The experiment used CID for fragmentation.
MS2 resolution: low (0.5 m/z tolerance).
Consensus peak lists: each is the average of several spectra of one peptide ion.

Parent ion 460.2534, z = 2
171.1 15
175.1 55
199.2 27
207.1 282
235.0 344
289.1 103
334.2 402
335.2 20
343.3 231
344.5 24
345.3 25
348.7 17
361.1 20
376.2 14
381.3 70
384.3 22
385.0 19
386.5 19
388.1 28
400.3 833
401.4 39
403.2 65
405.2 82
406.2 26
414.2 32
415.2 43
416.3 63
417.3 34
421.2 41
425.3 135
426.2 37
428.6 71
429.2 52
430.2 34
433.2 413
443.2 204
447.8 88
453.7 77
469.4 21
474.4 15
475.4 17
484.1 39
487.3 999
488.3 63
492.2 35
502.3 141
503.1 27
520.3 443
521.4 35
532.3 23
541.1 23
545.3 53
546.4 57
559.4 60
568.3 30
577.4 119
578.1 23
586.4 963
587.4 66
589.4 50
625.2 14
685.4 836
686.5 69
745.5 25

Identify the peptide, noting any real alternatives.
1. SFVVSGPAR 99%

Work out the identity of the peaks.
| m/z | ion |
|---|---|
| 175.1 | y1 |
| 207.1 | a2 |
| 235.0 | b2 |
| 334.2 | b3 |
| 343.3 | y3 |
| 400.3 | y4 |
| 401.4 | y4 M+1 |
| 405.2 | a4 |
| 415.2 | b4-H2O |
| 433.2 | b4 |
| 487.3 | y5 |
| 488.3 | y5 M+1 |
| 502.3 | b5-H2O |
| 503.1 | b5-H2O M+1 |
| 520.3 | b5 |
| 521.4 | b5 M+1 |
| 559.4 | b6-H2O |
| 568.3 | y6-H2O |
| 577.4 | b6 |
| 586.4 | y6 |
| 587.4 | y6 M+1 |
| 685.4 | y7 |
| 686.5 | y7 M+1 |
| 745.5 | b8 |

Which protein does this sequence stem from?
Fatty acid synthase subunit beta (fas1, Q9UUG0), residues 372 to 380.

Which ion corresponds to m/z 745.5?
Identity of m/z 745.5: b8 - the first 8 residues (SFVVSGPA), charge 1+.